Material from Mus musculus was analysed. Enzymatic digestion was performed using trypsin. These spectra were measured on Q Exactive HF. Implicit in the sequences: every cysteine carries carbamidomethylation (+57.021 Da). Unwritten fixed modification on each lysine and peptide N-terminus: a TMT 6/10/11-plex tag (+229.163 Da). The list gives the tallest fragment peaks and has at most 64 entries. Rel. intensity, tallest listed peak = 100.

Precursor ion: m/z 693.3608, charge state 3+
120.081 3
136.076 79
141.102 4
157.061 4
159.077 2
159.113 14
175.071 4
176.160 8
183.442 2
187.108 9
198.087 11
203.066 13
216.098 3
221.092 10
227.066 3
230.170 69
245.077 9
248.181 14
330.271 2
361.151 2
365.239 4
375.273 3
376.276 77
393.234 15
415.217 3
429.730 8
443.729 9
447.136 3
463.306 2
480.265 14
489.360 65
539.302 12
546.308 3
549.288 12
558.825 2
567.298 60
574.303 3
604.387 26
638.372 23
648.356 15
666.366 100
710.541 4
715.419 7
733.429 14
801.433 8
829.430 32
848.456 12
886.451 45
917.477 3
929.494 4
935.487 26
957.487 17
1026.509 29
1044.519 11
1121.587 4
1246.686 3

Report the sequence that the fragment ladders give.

Charge 3+ and m/z 693.3608 put the neutral mass of the precursor at 2077.061 Da.

From the C-terminus, the y series, with water plus one proton (19.018) as its origin:
y1 376.276: +357.258 = K(+229.16)
y2 489.360: +113.084 = L/I
y3 604.387: +115.027 = D
y4 733.429: +129.042 = E
y5 848.456: +115.027 = D
y6 935.487: +87.031 = S
y8 1121.587: +186.100 = maybe S + V; order not shown
Interval from the last y ion to the full peptide (MH+): 956.48 = a gap (residues unknown)

The b ions, taken from the N-terminus, build up from a proton (1.007):
b1 393.234: +392.227 = Y with the terminal +229.16
b2 480.265: +87.031 = S
b3 567.298: +87.033 = S
b4 666.366: +99.068 = V
b5 829.430: +163.064 = Y
b6 886.451: +57.021 = G
b7 957.487: +71.036 = A
b8 1044.519: +87.032 = S

b 1044.519 plus y 935.487 differs from the neutral mass plus two protons by 99.07 = V

Matched to YSSVYGASVSDEDLK, 2077.062 Da calc. The mass differences alone cannot distinguish L from I.

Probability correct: 0.99
What each peak is:
- 136.08: imm(Y)
- 157.06: internal SS-H2O
- 159.08: internal AS
- 159.11: internal SV-CO
- 175.07: internal SS
- 187.11: internal SV
- 198.09: internal GAS-H2O
- 203.07: internal SD
- 216.10: internal GAS
- 221.09: internal YG
- 227.07: internal DE-H2O
- 230.17: cleaved tag
- 245.08: internal DE
- 365.24: a1
- 376.28: y1
- 393.23: b1
- 447.14: internal SDED
- 480.27: b2
- 489.36: y2
- 539.30: a3
- 549.29: b3-H2O
- 567.30: b3
- 604.39: y3
- 638.37: a4
- 648.36: b4-H2O
- 666.37: b4
- 715.42: y4-H2O
- 733.43: y4
- 801.43: a5
- 829.43: b5
- 848.46: y5
- 886.45: b6
- 917.48: y6-H2O
- 929.49: a7
- 935.49: y6
- 957.49: b7
- 1026.51: b8-H2O
- 1044.52: b8
- 1121.59: y8